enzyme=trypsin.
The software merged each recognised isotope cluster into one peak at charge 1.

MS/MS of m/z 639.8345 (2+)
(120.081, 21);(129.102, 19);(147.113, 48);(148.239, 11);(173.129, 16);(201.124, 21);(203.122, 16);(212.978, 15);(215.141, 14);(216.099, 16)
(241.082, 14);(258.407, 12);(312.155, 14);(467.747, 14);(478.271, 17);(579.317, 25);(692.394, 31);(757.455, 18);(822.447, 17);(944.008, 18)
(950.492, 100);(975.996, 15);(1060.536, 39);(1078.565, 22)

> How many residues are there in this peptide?
11 residues.

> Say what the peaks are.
{"147.113": "y1", "478.271": "y4", "579.317": "y5", "692.394": "y6", "950.492": "y8", "1078.565": "y9", "201.124": "b2", "129.102": "y1-H2O", "1060.536": "y9-H2O", "312.155": "b3-NH3", "173.129": "a2", "215.141": "internal-LT", "216.099": "internal-SQ"}

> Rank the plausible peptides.
LSQEELTM[+15.9949]LAK
Estimated confidence: 0.99